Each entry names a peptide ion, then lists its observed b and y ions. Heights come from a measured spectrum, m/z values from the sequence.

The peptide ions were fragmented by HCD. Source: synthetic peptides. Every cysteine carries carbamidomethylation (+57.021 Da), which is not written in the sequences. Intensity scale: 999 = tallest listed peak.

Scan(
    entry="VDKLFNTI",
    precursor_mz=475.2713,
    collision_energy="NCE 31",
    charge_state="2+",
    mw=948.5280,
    mz=[132.102, 215.103, 233.150, 343.198, 456.282, 603.350, 717.393, 735.440, 818.441, 850.467],
    I=[999, 310, 599, 200, 290, 230, 260, 310, 150, 430],
    ann=["y1", "b2", "y2", "b3", "b4", "b5", "b6", "y6", "b7", "y7"]
)

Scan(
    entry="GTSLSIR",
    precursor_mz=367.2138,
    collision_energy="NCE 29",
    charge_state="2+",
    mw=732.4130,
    mz=[159.076, 175.119, 288.203, 375.235, 575.351],
    I=[270, 300, 50, 220, 999],
    ann=["b2", "y1", "y2", "y3", "y5"]
)

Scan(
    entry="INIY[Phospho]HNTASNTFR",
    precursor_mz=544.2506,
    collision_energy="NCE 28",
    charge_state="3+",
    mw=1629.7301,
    mz=[175.119, 228.134, 322.187, 341.218, 418.179, 423.235, 468.702, 524.252, 537.278, 624.310, 645.767, 695.347, 702.309, 721.307, 759.330, 796.395, 835.350, 910.438, 936.398, 1047.497, 1290.526],
    I=[80, 290, 40, 10, 40, 60, 50, 190, 120, 480, 440, 220, 639, 10, 999, 250, 10, 160, 10, 80, 40],
    ann=["y1", "b2", "y2", "b3", "b6(2+)", "y3", "b7(2+)", "y9(2+)", "y4", "y5", "y10(2+)", "y6", "y11(2+)", "b5", "y12(2+)", "y7", "b6", "y8", "b7", "y9", "y10"]
)